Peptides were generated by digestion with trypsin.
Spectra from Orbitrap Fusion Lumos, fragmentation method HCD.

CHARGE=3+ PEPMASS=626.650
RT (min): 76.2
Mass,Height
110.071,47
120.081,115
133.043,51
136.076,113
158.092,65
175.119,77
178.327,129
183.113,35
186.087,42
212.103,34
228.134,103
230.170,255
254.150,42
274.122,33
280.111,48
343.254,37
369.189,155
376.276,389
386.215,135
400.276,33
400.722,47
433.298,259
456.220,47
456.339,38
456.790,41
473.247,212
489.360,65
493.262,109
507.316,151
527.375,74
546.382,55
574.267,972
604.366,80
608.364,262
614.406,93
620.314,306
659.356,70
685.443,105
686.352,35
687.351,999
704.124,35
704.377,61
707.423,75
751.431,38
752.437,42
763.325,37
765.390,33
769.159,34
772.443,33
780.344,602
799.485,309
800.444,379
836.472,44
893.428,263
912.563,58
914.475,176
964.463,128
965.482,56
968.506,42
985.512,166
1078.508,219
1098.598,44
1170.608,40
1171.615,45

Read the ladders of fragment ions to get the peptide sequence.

Neutral mass 1876.928 Da (precursor m/z 626.650, 3+).

y ions in order from the C-terminus, measured from water plus a proton (19.018):
y1 175.119: +156.101 = R
y3 386.215: +211.096 = possibly N + P (order not shown)
y4 473.247: +87.032 = S
y5 620.314: +147.067 = F
y6 780.344: +160.030 = C(+57.02)
y7 893.428: +113.084 = L/I
y8 964.463: +71.035 = A
y9 1078.508: +114.045 = N
From the last y ion to the whole peptide (MH+): 799.43 = a gap of unknown composition

b fragments, read from the N-terminus, starting with one proton (1.007):
b? 574.267: +573.260 = a gap of unknown composition
b? 687.351: +113.084 = L/I
b? 914.475: +227.124 = possibly A + R, or L/I + N, or Q + V (order not shown)
b? 985.512: +71.037 = A
b? 1098.598: +113.086 = L/I

The complement of y 1078.508 lies 113.08 from b 687.351: L/I

Sequence with mass gaps: [573.260 Da]LLNALC[Carbamidomethyl]FS[211.096 Da]R. Read L as L or I.

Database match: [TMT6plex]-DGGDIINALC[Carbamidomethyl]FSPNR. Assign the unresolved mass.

573.260 = [TMT6plex]-DGGD (calculated 573.260)
211.096 = PN (calculated 211.096)
The peptide's calculated mass is 1876.930 Da.

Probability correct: 99%
Ion assignments: imm. F at 120.08; imm. C(cam) at 133.04; y1-NH3 at 158.09; y1 at 175.12; int. NA at 186.09; int. PN at 212.10; int. IN at 228.13; tag ion at 230.17; int. LC[Carbamidomethyl] at 274.12; y3-NH3 at 369.19; y3 at 386.22; y4-NH3 at 456.22; y4 at 473.25; b4 at 574.27; y5 at 620.31; a5 at 659.36; b5 at 687.35; y6-NH3 at 763.33; y6 at 780.34; y7 at 893.43; b7 at 914.48; y8 at 964.46; b8 at 985.51; y9 at 1078.51; b9 at 1098.60